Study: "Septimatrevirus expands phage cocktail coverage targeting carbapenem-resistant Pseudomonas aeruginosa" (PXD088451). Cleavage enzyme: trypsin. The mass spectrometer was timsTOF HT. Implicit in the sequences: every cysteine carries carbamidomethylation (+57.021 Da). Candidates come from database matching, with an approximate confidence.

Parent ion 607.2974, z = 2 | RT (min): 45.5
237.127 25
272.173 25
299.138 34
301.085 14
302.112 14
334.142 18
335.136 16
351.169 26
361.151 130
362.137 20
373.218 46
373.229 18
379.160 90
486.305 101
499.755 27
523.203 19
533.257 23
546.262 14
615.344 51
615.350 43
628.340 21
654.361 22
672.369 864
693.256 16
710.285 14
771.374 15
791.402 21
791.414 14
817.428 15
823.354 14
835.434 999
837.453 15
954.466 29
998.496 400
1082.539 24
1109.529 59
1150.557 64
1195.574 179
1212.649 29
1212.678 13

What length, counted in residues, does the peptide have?
Peptide length = 10 residues.

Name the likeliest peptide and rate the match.
NTYYGEITPR
Conf.: confident, 99%
Other candidates: none found

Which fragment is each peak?
y2 272.173
y3 373.218
y4 486.305
y5 615.344
y6 672.369
y7 835.434
y8 998.496
y8(2+) 499.755
b3 379.160
y6-H2O 654.361
y7-H2O 817.428
b3-H2O 361.151
b3-NH3 362.137
b6-H2O 710.285
a3 351.169

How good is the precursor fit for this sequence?
That is an error of +2.3 ppm, since the calculated m/z is 607.2960.

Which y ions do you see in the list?
y2, y3, y4, y5, y6, y7 and y8.